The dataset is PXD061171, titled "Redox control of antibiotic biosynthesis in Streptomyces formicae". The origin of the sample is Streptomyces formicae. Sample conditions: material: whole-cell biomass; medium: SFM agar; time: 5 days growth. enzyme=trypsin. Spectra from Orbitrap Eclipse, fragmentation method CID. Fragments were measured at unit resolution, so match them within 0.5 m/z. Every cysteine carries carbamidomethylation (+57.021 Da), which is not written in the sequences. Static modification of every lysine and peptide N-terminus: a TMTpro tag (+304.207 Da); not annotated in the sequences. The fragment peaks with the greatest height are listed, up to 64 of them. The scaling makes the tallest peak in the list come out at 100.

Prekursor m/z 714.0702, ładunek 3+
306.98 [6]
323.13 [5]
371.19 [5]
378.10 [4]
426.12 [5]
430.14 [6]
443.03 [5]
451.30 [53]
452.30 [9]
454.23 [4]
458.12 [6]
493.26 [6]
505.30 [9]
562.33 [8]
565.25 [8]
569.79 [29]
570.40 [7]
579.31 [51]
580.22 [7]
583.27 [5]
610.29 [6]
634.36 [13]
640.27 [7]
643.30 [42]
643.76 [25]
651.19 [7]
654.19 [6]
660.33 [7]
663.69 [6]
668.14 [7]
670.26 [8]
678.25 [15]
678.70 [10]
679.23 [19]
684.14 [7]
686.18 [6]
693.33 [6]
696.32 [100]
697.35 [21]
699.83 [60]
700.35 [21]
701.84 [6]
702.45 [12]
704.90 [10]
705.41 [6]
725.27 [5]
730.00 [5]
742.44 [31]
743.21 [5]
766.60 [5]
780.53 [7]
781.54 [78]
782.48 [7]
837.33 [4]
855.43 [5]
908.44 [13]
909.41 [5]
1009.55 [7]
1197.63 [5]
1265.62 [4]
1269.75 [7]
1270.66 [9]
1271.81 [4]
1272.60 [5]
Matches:
#1 AYAGLGATFELYQK - 99%
Theoretical neutral mass: 2139.1861 Da
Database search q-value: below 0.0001
Taxon: Streptomyces formicae
Measured neutral mass: 2139.189 Da
Explained peaks: b12++ = 781.54; b11++ = 699.83; y1 = 451.30; y2 = 579.31; b10++ = 643.30; y3 = 742.44; b9-H2O++ = 569.79; b10-H2O++ = 634.36; b7 = 908.44; b8++ = 505.30; y1 isotope = 452.30; y2-NH3 = 562.33; y2 isotope = 580.22; b8 = 1009.55; b5 = 780.53; b3 = 610.29; b7 isotope = 909.41; y4 = 855.43